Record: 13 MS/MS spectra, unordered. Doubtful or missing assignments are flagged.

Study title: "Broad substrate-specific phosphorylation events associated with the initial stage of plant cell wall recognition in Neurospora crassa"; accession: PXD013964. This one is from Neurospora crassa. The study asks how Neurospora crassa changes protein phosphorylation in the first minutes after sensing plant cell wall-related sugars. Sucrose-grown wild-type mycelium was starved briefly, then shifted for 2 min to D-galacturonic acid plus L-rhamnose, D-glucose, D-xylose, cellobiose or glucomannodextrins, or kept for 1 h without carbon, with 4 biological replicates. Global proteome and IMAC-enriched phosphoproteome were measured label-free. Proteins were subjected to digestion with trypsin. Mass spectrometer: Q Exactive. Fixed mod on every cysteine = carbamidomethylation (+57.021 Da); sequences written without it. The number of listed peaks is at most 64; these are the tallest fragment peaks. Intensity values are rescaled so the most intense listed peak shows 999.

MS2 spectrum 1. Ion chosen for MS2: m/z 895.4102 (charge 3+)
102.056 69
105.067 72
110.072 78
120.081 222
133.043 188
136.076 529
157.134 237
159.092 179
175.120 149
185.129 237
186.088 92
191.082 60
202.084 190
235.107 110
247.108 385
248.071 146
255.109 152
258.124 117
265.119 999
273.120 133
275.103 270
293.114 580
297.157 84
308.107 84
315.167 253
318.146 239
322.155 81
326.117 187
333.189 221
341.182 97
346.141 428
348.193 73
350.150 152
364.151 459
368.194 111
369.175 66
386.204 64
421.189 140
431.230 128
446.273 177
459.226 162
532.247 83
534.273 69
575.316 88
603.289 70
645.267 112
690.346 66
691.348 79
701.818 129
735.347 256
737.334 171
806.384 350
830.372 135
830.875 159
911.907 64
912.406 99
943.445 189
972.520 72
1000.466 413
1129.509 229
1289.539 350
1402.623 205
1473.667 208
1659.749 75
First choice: EYALANSLYWALCEGHACEISAR (confidence 0.99)
Chemical formula: C117H174N32O37S2
Species: Neurospora crassa
Assignments: a1 102.056; immonium H 110.072; immonium C(cam) 133.043; immonium Y 136.076; internal AL-CO 157.134; immonium W 159.092; y1 175.120; internal AL 185.129; internal AN 186.088; internal NS 202.084; internal YA 235.107; internal ANS-H2O 255.109; internal WA 258.124; a2 265.119; internal ANS 273.120; b2-H2O 275.103; b2 293.114; internal NSL-H2O 297.157; internal NSL 315.167; internal YW-CO 322.155; y3 333.189; b3-H2O 346.141; internal YAL 348.193; internal YW 350.150; b3 364.151; internal LANS 386.204; internal YWA 421.189; y4 446.273; b4-H2O 459.226; internal LYWA 534.273; y5 575.316; y11²⁺ 645.267; y12²⁺ 701.818; y6 735.347; y13²⁺ 737.334; y7 806.384; y14²⁺ 830.372; y14²⁺+i 830.875; y15²⁺ 911.907; y15²⁺+i 912.406; y8 943.445; y9 1000.466; y10 1129.509; y11 1289.539; y12 1402.623; y13 1473.667; y14 1659.749

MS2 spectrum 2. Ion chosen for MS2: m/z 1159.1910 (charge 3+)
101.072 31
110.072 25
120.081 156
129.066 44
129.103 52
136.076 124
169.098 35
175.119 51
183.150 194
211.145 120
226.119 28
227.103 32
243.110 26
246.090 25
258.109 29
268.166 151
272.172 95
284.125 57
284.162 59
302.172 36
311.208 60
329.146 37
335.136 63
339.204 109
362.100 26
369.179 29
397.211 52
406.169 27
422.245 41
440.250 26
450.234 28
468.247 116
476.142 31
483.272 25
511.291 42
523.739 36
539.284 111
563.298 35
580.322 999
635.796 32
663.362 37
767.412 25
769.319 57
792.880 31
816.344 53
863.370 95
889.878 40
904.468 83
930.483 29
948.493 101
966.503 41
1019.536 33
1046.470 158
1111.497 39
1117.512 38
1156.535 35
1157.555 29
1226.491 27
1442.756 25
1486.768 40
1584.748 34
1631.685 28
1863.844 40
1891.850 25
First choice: YGNADADRPPVNMDDFIPLGAEAPSTT[Phospho]PPNPR (confidence 0.65); or YGNADADRPPVNMDDFIPLGAEAPS[Phospho]TTPPNPR (confidence 0.20); or YGNADADRPPVNMDDFIPLGAEAPST[Phospho]TPPNPR (confidence 0.05)
Same sequence; the site is what is uncertain.
Species: Neurospora crassa
Assignments, assuming the first: internal GA-CO 101.072; immonium F 120.081; internal GA 129.066; immonium Y 136.076; internal AP 169.098; y1 175.119; internal IP-CO 183.150; internal IP 211.145; internal GNA 243.110; internal NM 246.090; internal ADA 258.109; internal PLG 268.166; y2 272.172; internal GAEA 329.146; b3 335.136; internal PLGA 339.204; internal MDD 362.100; internal AEAP 369.179; b4 406.169; internal PLGAE 468.247; y4 483.272; y9²⁺ 523.739; internal PLGAEA 539.284; y5-NH3 563.298; y5 580.322; b12²⁺ 635.796; y6-H3PO4 663.362; y15²⁺ 792.880; b15²⁺ 816.344; b8 863.370; b16²⁺ 889.878; y9-H3PO4 948.493; y10-H3PO4 1019.536; y9 1046.470; y10 1117.512; b11 1156.535; y15-H3PO4 1486.768; y15 1584.748; b15 1631.685; a17 1863.844; b17 1891.850

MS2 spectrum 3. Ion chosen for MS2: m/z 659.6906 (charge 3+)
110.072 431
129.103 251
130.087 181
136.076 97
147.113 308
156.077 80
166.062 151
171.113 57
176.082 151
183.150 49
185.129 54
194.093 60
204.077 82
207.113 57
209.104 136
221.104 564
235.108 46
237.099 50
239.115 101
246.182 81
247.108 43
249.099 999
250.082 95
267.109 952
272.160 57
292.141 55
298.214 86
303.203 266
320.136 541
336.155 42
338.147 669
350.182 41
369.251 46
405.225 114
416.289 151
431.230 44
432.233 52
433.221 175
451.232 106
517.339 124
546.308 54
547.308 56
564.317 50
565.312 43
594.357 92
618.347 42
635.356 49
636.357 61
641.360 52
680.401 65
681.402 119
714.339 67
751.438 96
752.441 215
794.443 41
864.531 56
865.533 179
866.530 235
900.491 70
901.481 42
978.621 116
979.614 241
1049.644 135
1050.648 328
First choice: ILNHLGTDNVPICIVGNK (confidence 0.60)
Assignments: immonium H 110.072; y1-H2O 129.103; y1-NH3 130.087; y1 147.113; b12-H2O²⁺ 635.356; y8 900.491

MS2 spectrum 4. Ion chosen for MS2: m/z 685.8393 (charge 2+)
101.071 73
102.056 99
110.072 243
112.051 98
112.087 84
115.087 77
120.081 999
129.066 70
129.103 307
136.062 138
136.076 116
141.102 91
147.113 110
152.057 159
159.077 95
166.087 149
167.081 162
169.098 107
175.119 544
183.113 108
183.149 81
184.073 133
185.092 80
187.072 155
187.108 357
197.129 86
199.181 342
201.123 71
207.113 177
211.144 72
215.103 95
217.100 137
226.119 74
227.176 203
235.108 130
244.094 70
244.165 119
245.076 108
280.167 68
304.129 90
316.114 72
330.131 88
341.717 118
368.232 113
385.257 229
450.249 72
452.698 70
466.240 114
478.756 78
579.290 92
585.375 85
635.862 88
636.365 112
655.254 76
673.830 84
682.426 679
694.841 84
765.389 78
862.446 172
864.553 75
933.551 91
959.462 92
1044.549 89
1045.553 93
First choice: FSSSS[Phospho]LPSLPLR (confidence 0.40); or FSSS[Phospho]SLPSLPLR (confidence 0.25); or FSS[Phospho]SSLPSLPLR (confidence 0.25)
Same sequence; the site is what is uncertain.
Species: Neurospora crassa
Assignments, assuming the first: immonium R-NH3 112.087; immonium F 120.081; y1 175.119; a2 207.113; b2-H2O 217.100; b2 235.108; b3-H2O 304.129; y6²⁺ 341.717; y3-NH3 368.232; y3 385.257; y5 585.375; y6 682.426

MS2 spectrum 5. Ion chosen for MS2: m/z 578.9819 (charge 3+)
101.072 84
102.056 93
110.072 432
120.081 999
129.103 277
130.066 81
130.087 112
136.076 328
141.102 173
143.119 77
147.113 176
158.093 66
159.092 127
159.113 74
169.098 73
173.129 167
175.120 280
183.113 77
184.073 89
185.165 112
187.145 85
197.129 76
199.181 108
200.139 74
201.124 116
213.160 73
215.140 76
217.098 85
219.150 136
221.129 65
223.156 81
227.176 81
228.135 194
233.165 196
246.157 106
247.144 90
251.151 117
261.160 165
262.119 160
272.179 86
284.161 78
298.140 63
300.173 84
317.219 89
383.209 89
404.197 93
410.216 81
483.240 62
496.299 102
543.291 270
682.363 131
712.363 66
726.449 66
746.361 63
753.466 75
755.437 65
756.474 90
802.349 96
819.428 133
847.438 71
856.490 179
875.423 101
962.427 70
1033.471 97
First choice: FNILDVTLHADAIHR (confidence 0.90)
Chemical formula: C78H123N23O22
Species: Neurospora crassa
Assignments: immonium H 110.072; immonium F 120.081; y1-NH3 158.093; y1 175.120; b2 262.119; y7²⁺ 410.216; y4 496.299; y6 682.363; y7 819.428

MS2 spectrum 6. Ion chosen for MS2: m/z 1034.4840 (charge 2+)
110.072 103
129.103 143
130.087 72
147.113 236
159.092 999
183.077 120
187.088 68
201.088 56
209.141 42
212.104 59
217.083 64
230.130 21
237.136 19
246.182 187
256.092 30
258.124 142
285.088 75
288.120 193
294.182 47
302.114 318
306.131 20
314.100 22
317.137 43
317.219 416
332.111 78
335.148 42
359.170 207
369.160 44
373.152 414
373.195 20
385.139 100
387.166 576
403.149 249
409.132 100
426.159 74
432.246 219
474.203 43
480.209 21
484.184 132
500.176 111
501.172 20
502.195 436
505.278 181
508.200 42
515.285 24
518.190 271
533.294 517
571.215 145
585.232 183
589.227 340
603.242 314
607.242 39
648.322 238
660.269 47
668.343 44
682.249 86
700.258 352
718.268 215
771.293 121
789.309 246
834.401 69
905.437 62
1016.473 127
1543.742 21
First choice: QCHVGADGSVFNKYPNFK (confidence 0.90)
Chemical formula: C92H134N26O27S
Species: Neurospora crassa
Assignments: immonium H 110.072; y1-H2O 129.103; y1-NH3 130.087; y1 147.113; y2 294.182; b3-NH3 409.132; b3 426.159; y4 505.278; b4-NH3 508.200; y5 668.343

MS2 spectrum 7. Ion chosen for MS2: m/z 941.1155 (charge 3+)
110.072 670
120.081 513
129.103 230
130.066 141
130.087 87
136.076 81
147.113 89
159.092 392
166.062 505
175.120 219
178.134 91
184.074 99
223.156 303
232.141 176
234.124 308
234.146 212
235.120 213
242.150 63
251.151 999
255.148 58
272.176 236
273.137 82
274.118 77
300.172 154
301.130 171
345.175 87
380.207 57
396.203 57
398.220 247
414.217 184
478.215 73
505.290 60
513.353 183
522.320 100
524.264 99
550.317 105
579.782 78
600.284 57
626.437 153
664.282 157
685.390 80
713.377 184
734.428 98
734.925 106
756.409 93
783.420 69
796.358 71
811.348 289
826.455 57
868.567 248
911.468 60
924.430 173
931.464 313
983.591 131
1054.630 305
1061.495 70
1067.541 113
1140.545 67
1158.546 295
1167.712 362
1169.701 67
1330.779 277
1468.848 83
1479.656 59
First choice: IHFGSIQGASSWASSFPHIFGEDESK (confidence 0.99)
Chemical formula: C128H181N33O40
Species: Neurospora crassa
Assignments: immonium H 110.072; immonium F 120.081; y1-H2O 129.103; y1-NH3 130.087; y1 147.113; immonium W 159.092; a2 223.156; y2 234.146; internal PH 235.120; internal IQ 242.150; b2 251.151; internal SW 274.118; y3-H2O 345.175; b3-H2O 380.207; b3 398.220; y4 478.215; b5-H2O 524.264; y10²⁺ 579.782; y6 664.282; b7 783.420; y7 811.348; b9 911.468; y8 924.430; y9 1061.495; b11-H2O 1067.541; y21²⁺ 1140.545; y10 1158.546

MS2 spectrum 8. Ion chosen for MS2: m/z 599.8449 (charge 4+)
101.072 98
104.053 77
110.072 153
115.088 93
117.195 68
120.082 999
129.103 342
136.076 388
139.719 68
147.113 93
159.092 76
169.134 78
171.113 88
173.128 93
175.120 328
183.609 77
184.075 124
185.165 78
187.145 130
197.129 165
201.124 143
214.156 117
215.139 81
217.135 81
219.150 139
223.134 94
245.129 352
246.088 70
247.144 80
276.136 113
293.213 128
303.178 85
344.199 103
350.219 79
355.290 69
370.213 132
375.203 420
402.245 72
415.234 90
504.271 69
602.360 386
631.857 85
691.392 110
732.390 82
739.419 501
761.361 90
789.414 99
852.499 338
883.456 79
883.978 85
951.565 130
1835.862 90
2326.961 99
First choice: VFQIPFVALTESLVLHSIVQR (confidence 0.99)
Chemical formula: C113H182N28O29
Species: Neurospora crassa
Assignments: immonium Q 101.072; immonium H 110.072; immonium F 120.082; internal VA 171.113; internal SL-CO 173.128; y1 175.120; internal LT-CO 187.145; internal LT-H2O 197.129; internal SL 201.124; internal LT 215.139; internal PF-CO 217.135; a2 219.150; internal PF 245.129; b2 247.144; internal FQ 276.136; y2 303.178; internal PFV 344.199; internal VLH 350.219; y6²⁺ 370.213; b3 375.203; y3 402.245; internal PFVA 415.234; y5 602.360; y11-H2O²⁺ 631.857; y12²⁺ 691.392; y6 739.419; y7 852.499; y8 951.565

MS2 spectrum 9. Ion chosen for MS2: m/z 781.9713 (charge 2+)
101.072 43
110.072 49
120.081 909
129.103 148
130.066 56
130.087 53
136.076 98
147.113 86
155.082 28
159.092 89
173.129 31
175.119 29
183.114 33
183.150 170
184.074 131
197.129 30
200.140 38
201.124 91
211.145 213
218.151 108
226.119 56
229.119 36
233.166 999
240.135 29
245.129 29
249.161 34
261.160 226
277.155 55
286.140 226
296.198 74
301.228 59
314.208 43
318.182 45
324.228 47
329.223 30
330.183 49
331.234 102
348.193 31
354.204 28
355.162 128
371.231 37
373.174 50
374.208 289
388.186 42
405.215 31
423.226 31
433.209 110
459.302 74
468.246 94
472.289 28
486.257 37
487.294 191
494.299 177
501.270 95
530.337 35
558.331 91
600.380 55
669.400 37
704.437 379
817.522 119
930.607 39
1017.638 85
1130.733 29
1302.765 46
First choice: FIGDLSILPIYLAK (confidence 0.90)
Chemical formula: C77H123N15O19
Species: Neurospora crassa
Assignments: immonium F 120.081; y1-H2O 129.103; y1-NH3 130.087; immonium Y 136.076; y1 147.113; internal LP-CO 183.150; y2-H2O 200.140; y2-NH3 201.124; internal LP 211.145; y2 218.151; internal DL 229.119; a2 233.166; internal IY-CO 249.161; b2 261.160; internal IY 277.155; internal IGD 286.140; y3-NH3 314.208; b3 318.182; internal ILP 324.228; y3 331.234; internal YLA 348.193; internal GDLS 373.174; internal PIY 374.208; a4 405.215; b4 433.209; internal LPIY 487.294; y4 494.299; internal PIYLA 558.331; y6 704.437; y7 817.522; y8 930.607; y9 1017.638; y10 1130.733; y12 1302.765

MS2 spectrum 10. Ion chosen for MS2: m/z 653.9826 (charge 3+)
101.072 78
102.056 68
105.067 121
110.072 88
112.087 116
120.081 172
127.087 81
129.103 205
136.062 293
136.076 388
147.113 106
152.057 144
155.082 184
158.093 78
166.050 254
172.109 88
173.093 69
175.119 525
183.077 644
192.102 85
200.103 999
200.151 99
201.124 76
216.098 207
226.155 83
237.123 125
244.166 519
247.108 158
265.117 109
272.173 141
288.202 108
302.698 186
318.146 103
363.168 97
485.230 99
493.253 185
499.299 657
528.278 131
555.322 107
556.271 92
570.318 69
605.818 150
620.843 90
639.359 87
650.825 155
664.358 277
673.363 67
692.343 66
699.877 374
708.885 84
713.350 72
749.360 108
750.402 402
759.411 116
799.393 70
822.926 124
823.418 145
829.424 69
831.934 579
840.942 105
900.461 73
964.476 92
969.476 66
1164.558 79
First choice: AQYTASTGSSLRAS[Phospho]PNLR (confidence 0.90)
Chemical formula: C78H131N26O31P
Species: Neurospora crassa
Assignments: immonium Q 101.072; immonium R-NH3 112.087; immonium Y 136.076; internal TA-H2O 155.082; y1-NH3 158.093; a2 172.109; internal TA 173.093; y1 175.119; b2-NH3 183.077; b2 200.103; internal SL 201.124; internal YT-CO 237.123; internal YT-H2O 247.108; internal YT 265.117; y2 288.202; b3 363.168; y4 499.299; y11-H3PO4²⁺ 570.318; y12-H3PO4²⁺ 620.843; y6-H3PO4 639.359; y13-H3PO4²⁺ 664.358; y14-H3PO4²⁺ 699.877; y13²⁺ 713.350; y15-H3PO4²⁺ 750.402; y15²⁺ 799.393; y16-H3PO4²⁺ 831.934

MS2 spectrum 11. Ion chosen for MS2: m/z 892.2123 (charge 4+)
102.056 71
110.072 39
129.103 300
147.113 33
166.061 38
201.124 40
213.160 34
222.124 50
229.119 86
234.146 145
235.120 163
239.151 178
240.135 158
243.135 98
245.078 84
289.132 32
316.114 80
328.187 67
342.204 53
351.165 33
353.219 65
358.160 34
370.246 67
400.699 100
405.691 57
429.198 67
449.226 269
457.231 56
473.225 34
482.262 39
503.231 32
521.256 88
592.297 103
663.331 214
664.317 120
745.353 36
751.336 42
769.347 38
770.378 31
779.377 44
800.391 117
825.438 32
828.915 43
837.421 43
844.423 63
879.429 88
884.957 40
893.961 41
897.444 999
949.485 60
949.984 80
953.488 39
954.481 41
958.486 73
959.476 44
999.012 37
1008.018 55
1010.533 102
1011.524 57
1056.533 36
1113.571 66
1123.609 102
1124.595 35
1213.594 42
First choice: QKIETELETVCKDVLEVLDEALIPHAATGESK (confidence 0.90)
Chemical formula: C154H257N39O55S
Species: Neurospora crassa
Assignments: immonium E 102.056; immonium H 110.072; y1-H2O 129.103; y1 147.113; internal TV 201.124; internal VL 213.160; internal EV 229.119; y2 234.146; internal PH 235.120; b2-H2O 239.151; b2-NH3 240.135; internal IE 243.135; internal DE 245.078; internal CK 289.132; internal DEA 316.114; internal DVL 328.187; internal VLE 342.204; b3-NH3 353.219; internal LDE 358.160; b3 370.246; y8²⁺ 400.699; internal LDEA 429.198; y9²⁺ 449.226; internal DVLE 457.231; internal IETE 473.225; b4-NH3 482.262; internal VCKD 503.231; y5 521.256; y6 592.297; y7 663.331; b13-NH3²⁺ 779.377; y8 800.391; b7-NH3 825.438; b14-NH3²⁺ 828.915; b14²⁺ 837.421; y9-H2O 879.429; b15-H2O²⁺ 884.957; b15²⁺ 893.961; y9 897.444; b16-H2O²⁺ 949.485; b16-NH3²⁺ 949.984; b8-H2O 953.488; b8-NH3 954.481; b16²⁺ 958.486; b17-H2O²⁺ 999.012; b17²⁺ 1008.018; y10 1010.533; b19-NH3²⁺ 1113.571; y11 1123.609; b21-NH3²⁺ 1213.594

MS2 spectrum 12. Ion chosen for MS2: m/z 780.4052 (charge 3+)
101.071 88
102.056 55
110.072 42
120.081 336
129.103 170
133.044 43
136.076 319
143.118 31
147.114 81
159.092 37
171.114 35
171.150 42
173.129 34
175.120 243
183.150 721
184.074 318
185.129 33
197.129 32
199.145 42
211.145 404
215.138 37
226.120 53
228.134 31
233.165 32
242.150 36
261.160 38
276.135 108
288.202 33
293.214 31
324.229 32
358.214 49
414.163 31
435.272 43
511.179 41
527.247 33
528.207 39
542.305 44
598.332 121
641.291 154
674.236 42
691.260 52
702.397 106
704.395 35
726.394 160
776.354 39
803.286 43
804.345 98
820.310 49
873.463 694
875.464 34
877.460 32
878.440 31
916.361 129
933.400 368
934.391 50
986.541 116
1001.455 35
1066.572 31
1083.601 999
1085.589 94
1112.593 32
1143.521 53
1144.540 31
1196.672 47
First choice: LPSDNNYEPLLPIFQYFLR (confidence 0.99)
Chemical formula: C112H163N25O30
Species: Neurospora crassa
Assignments: immonium Q 101.071; immonium E 102.056; immonium F 120.081; immonium Y 136.076; y1 175.120; a2 183.150; b2 211.145; internal IF-CO 233.165; internal IF 261.160; internal FQ 276.135; y2 288.202; internal PLL 324.229; internal PIF 358.214; internal PSDN 414.163; y3 435.272; b5 527.247; internal PSDNN 528.207; y8²⁺ 542.305; y4 598.332; b6 641.291; y5 726.394; a7 776.354; b7 804.345; y6 873.463; b8-NH3 916.361; b8 933.400; y7 986.541; y8-NH3 1066.572; y8 1083.601; b10 1143.521; y9 1196.672

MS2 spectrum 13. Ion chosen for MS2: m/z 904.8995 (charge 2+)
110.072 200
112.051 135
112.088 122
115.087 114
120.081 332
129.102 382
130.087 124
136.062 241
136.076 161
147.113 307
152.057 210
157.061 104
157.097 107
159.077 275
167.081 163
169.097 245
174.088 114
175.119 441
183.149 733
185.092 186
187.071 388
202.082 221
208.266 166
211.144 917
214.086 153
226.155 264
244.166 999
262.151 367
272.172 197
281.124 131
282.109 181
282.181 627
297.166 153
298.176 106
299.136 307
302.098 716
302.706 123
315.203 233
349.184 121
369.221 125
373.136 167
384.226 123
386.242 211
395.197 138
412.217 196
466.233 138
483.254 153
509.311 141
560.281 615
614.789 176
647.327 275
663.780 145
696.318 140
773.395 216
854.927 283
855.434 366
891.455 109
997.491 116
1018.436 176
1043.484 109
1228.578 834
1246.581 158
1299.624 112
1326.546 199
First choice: NSPLAPLTCQS[Phospho]PNSSR (confidence 0.90); or NSPLAPLT[Phospho]CQSPNSSR (confidence 0.10)
Same sequence; the site is what is uncertain.
Chemical formula: C70H118N23O29PS
Species: Neurospora crassa
Assignments, assuming the first: immonium R-NH3 112.088; a2 174.088; y1 175.119; b2 202.082; y2 262.151; b3-H2O 281.124; b3-NH3 282.109; internal PLA 282.181; internal SPL 298.176; b3 299.136; y3 349.184; a4 384.226; b4-NH3 395.197; b4 412.217; b5-NH3 466.233; b5 483.254; y5 560.281; y11-H3PO4²⁺ 614.789; y11²⁺ 663.780; y9-H3PO4 1018.436; y11-H3PO4 1228.578; y12-H3PO4 1299.624; y11 1326.546